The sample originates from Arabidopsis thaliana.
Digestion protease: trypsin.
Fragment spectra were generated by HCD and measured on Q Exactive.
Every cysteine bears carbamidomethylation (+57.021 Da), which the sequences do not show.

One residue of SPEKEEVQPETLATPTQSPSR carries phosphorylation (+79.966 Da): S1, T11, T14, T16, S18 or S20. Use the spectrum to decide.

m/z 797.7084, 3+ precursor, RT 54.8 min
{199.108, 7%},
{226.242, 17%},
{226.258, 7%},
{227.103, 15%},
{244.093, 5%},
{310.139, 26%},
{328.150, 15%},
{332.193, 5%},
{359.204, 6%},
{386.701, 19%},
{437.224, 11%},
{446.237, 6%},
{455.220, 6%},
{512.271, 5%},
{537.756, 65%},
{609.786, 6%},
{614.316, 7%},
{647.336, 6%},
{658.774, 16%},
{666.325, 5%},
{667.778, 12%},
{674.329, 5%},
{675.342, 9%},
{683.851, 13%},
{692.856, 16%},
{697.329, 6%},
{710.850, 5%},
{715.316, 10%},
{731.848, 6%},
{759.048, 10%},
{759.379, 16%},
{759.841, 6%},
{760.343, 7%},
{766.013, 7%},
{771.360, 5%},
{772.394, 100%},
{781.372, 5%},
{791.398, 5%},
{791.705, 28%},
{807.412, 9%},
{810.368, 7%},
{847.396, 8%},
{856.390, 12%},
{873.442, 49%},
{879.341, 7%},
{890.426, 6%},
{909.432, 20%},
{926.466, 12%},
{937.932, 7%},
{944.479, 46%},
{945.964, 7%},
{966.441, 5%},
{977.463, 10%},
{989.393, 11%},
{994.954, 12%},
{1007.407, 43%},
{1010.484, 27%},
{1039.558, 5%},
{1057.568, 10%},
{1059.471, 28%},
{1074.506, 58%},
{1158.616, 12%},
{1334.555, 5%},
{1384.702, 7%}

S(+79.97)PEKEEVQPETLATPTQSPSR, with S1 as the site. y13²⁺ at 692.856, b8 at 1007.407 and y11 at 1158.616 will fit S1 but will not fit T11. Take y13²⁺ at 692.856, y8 at 873.442 and y9 at 944.479: this evidence fits S1 and not T14. y7 at 772.394, y8 at 873.442 and y9 at 944.479 will fit S1 but will not fit T16.

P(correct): 0.99
Marked peaks: internal TP = 199.11, internal PE = 227.10, internal PET-H2O = 310.14, internal PET = 328.15, y3 = 359.20, y7²⁺ = 386.70, y8²⁺ = 437.22, y4 = 446.24, b8-H3PO4²⁺ = 455.22, internal PETLA = 512.27, b11-H2O²⁺ = 658.77, b11²⁺ = 667.78, y6 = 675.34, y13-H2O²⁺ = 683.85, y13²⁺ = 692.86, b13-H3PO4²⁺ = 710.85, b12-H2O²⁺ = 715.32, b13²⁺ = 759.84, b13²⁺ iso1 = 760.34, y7 = 772.39, b7-H3PO4 = 781.37, p-H2O³⁺ = 791.71, b14²⁺ = 810.37, y8 = 873.44, b7 = 879.34, y9-H2O = 926.47, y9 = 944.48, b8-H2O = 989.39, b8 = 1007.41, y10-H2O = 1039.56, y10 = 1057.57, y11 = 1158.62, b11 = 1334.56, y13 = 1384.70